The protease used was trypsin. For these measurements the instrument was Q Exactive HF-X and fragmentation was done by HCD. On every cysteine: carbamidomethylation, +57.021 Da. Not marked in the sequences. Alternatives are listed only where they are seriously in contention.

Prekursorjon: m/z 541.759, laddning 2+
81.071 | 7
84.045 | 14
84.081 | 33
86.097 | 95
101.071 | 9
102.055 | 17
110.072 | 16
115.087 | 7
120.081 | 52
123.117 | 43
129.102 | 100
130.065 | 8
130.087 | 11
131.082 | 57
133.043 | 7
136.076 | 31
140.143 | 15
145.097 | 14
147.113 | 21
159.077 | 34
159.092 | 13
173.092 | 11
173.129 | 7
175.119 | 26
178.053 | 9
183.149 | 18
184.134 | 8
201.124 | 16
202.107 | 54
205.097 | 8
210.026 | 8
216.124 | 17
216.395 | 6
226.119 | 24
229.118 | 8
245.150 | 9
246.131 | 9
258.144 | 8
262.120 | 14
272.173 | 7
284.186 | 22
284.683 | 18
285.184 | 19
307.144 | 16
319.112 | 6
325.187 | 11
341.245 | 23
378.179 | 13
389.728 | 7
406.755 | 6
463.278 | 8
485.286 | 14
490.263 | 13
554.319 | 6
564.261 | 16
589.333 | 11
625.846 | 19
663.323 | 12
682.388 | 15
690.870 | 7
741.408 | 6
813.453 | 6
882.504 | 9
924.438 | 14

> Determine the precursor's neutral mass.
Neutral mass: 1081.503 Da; formula: (m/z − 1.00728) × 2.

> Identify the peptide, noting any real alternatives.
SAGGFVWACK (0.99)

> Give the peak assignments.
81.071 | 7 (?)
84.045 | 14 (?)
84.081 | 33 (Imm-K-NH3)
86.097 | 95 (?)
101.071 | 9 (?)
102.055 | 17 (?)
110.072 | 16 (?)
115.087 | 7 (?)
120.081 | 52 (Imm-F)
123.117 | 43 (?)
129.102 | 100 (y1-H2O)
130.065 | 8 (?)
130.087 | 11 (y1-NH3)
131.082 | 57 (a2)
133.043 | 7 (Imm-C(cam))
136.076 | 31 (?)
140.143 | 15 (?)
145.097 | 14 (?)
147.113 | 21 (y1)
159.077 | 34 (b2)
159.092 | 13 (Imm-W)
173.092 | 11 (?)
173.129 | 7 (?)
175.119 | 26 (?)
178.053 | 9 (?)
183.149 | 18 (?)
184.134 | 8 (?)
201.124 | 16 (?)
202.107 | 54 (?)
205.097 | 8 (?)
210.026 | 8 (?)
216.124 | 17 (?)
216.395 | 6 (?)
226.119 | 24 (?)
229.118 | 8 (?)
245.150 | 9 (?)
246.131 | 9 (?)
258.144 | 8 (?)
262.120 | 14 (internal GGF)
272.173 | 7 (?)
284.186 | 22 (?)
284.683 | 18 (?)
285.184 | 19 (?)
307.144 | 16 (y2)
319.112 | 6 (?)
325.187 | 11 (?)
341.245 | 23 (?)
378.179 | 13 (y3)
389.728 | 7 (?)
406.755 | 6 (?)
463.278 | 8 (?)
485.286 | 14 (?)
490.263 | 13 (?)
554.319 | 6 (?)
564.261 | 16 (y4)
589.333 | 11 (?)
625.846 | 19 (?)
663.323 | 12 (y5)
682.388 | 15 (?)
690.870 | 7 (?)
741.408 | 6 (?)
813.453 | 6 (?)
882.504 | 9 (?)
924.438 | 14 (y8)

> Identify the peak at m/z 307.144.
The identity of the m/z 307.144 peak is y2: the last 2 residues (CK), charge 1+.

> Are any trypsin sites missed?
Missed sites: 0.